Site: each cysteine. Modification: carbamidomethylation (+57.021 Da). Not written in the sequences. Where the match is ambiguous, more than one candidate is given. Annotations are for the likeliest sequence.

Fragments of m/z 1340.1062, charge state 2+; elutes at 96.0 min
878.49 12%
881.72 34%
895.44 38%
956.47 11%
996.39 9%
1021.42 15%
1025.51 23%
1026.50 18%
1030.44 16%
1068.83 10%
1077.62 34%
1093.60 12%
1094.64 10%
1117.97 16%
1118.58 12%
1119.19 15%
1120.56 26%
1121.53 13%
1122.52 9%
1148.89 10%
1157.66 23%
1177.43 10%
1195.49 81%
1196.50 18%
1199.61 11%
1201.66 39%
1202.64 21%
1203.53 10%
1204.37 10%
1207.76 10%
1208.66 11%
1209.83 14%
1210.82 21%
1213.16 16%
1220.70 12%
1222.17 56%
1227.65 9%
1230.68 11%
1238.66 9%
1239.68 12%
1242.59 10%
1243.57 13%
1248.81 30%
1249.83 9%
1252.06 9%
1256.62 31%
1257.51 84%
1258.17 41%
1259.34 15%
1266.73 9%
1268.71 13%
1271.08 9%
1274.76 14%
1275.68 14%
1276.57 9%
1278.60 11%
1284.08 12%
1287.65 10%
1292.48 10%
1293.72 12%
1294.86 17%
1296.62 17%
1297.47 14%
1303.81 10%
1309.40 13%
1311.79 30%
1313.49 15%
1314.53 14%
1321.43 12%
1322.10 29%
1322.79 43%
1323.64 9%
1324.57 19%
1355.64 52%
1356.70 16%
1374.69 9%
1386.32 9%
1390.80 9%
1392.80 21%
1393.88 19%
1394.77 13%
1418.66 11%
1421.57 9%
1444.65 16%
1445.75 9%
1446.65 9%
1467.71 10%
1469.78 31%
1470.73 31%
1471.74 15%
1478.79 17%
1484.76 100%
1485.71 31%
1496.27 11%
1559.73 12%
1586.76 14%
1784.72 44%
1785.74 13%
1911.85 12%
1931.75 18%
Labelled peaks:
y_10 1195.49
y_11 1324.57
y_13 1586.76
y_15 1784.72
y_16 1931.75
b_7 895.44
b_9 1093.60
b_10 1256.62
b_11 1355.64
b_12 1484.76
b_16 1911.85
b_18 2+ 1077.62
b_20 2+ 1222.17
b_21 2+ 1257.51
b_7-NH3 878.49
b_10-H2O 1238.66
b_12-NH3 1467.71
b_9 M+1 1094.64
y_10 M+1 1196.50
b_11 M+1 1356.70
b_12 M+1 1485.71
y_15 M+1 1785.74
Match: KHQPQEFPTYVEPTNDEICEAF [0.99]
Modified residues: only the fixed ones
Mass error: +0.7 ppm
Bonds covered: 10 of 21
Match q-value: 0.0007

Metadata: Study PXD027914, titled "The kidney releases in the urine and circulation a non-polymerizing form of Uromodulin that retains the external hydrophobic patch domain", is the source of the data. The material is from Homo sapiens. Recorded for this sample: method: Orbitrap Fusion Lumos, chymotrypsin digest, CID. Proteins were proteolysed with chymotrypsin. Fragmented by CID. Expect fragment mass errors of up to 0.5 m/z.